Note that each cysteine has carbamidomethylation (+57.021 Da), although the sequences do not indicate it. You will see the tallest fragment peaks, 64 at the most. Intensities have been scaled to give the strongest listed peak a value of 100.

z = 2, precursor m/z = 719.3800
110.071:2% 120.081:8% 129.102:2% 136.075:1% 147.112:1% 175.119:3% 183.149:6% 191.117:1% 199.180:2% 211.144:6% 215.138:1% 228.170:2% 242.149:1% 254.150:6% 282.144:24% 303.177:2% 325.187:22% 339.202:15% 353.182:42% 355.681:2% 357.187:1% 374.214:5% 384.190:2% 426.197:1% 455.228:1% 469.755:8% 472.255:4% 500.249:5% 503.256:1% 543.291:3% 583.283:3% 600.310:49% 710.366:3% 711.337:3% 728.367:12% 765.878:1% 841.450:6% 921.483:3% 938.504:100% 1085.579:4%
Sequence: (pyro)-QGLAFPLQPEAQR [99%]
Formula: C65H100N18O19
Precursor mass error: +2.9 ppm
Share of listed intensity explained: 95%
Backbone bonds with an ion: 10 of 12
Organism: Homo sapiens
Neutral mass: 1436.745 Da
Order not shown by the fragments: Q1-L3
Matched peaks: 120.081: Imm-F; 175.119: y1; 183.149: int PL-CO; 211.144: int PL; 242.149: int LQ; 254.150: a3; 282.144: b3; 303.177: y2; 325.187: a4; 339.202: int PLQ; 353.182: b4; 355.681: y6-H2O++; 357.187: y3-NH3; 374.214: y3; 426.197: int QPEA; 469.755: y8++; 472.255: a5; 500.249: b5; 503.256: y4; 543.291: y9++; 583.283: y5-NH3; 600.310: y5; 710.366: p-H2O++; 711.337: y6-NH3; 728.367: y6; 841.450: y7; 921.483: y8-NH3; 938.504: y8; 1085.579: y9

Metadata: The sample analysed here came from Homo sapiens. Ion dissociation was performed by HCD.